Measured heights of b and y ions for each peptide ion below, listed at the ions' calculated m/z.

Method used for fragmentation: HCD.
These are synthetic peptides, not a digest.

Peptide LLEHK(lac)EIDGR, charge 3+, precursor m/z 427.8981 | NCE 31
174.087:1 [y3 2+]
175.119:8 [y1]
227.175:17 [b2]
230.629:1 [y4 2+]
232.140:100 [y2]
247.142:1 [b4 2+]
347.167:44 [y3]
356.218:1 [b3]
395.209:4 [y6 2+]
411.721:4 [b6 2+]
460.251:29 [y4]
463.738:77 [y7 2+]
468.263:1 [b7 2+]
493.277:2 [b4]
525.777:1 [b8 2+]
528.259:34 [y8 2+]
584.801:79 [y9 2+]
589.294:41 [y5]
693.393:2 [b5]
789.410:53 [y6]
822.436:11 [b6]
926.469:10 [y7]
935.520:1 [b7]
1055.512:1 [y8]

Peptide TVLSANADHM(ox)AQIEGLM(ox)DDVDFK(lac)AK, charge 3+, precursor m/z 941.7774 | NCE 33
147.113:36 [y1]
201.123:100 [b2]
218.150:19 [y2]
314.207:12 [b3]
418.266:24 [y3]
528.743:6 [b10 2+]
565.334:33 [y4]
628.290:13 [b12 2+]
680.361:34 [y5]
684.832:6 [b13 2+]
779.430:18 [y6]
894.457:22 [y7]
909.442:8 [b9]
1009.484:39 [y8]
1056.478:12 [b10]
1127.515:12 [b11]
1156.519:22 [y9]
1176.528:18 [y20 2+]
1255.562:23 [y22 2+]
1255.574:23 [b12]
1326.625:33 [y11]
1368.658:9 [b13]
1455.667:9 [y12]

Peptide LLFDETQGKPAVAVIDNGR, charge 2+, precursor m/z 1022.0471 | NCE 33
175.119:8 [y1]
227.175:13 [b2]
232.140:3 [y2]
346.183:31 [y3]
374.244:2 [b3]
461.210:6 [y4]
489.271:3 [b4]
506.283:2 [y10 2+]
574.294:8 [y5]
618.313:2 [b5]
673.363:6 [y6]
713.394:2 [y14 2+]
744.400:14 [y7]
777.915:2 [y15 2+]
835.429:3 [y16 2+]
843.468:4 [y8]
904.441:2 [b8]
908.963:4 [y17 2+]
914.505:3 [y9]
1011.558:100 [y10]
1032.536:2 [b9]
1139.653:7 [y11]
1196.675:29 [y12]
1324.733:9 [y13]
1425.781:8 [y14]
1554.823:4 [y15]
1669.850:4 [y16]

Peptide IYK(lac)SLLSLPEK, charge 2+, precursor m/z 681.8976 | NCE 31
147.113:19 [y1]
276.155:7 [y2]
277.155:15 [b2]
373.208:100 [y3]
400.250:1 [y7 2+]
477.271:24 [b3]
486.292:15 [y4]
543.824:5 [y9 2+]
544.324:3 [b9 2+]
564.303:6 [b4]
573.324:22 [y5]
608.845:1 [b10 2+]
625.356:7 [y10 2+]
677.387:7 [b5]
686.408:12 [y6]
799.492:12 [y7]
877.503:1 [b7]
886.524:51 [y8]
1086.641:32 [y9]
1087.640:21 [b9]
1216.682:1 [b10]
1249.704:4 [y10]